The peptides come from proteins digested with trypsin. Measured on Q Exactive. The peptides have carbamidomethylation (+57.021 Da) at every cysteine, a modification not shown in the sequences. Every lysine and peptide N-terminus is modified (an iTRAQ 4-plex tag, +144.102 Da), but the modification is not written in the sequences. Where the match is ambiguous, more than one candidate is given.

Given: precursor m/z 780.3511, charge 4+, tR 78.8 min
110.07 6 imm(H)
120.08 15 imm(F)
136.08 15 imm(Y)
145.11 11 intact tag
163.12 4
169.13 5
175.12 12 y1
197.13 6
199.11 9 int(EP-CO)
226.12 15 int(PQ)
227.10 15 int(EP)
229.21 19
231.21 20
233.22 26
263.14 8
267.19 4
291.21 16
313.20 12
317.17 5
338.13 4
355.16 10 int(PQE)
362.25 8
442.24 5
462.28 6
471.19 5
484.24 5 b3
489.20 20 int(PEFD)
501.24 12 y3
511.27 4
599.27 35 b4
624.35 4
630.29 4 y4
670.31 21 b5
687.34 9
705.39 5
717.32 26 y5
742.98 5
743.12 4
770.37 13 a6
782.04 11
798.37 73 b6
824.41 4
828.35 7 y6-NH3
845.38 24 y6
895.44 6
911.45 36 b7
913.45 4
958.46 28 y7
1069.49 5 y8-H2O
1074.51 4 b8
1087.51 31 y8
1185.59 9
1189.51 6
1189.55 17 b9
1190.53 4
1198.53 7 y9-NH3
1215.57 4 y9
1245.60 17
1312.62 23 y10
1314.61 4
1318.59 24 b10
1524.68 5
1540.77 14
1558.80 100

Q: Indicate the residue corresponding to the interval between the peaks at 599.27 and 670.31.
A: The residue matching the gap of 71.04 is alanine (A), residue mass 71.04.

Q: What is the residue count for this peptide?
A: 24 residues in total.

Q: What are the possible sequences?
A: MAHDAQIYDEPEFDPQELQSEYYR
Confidence: firm, 99%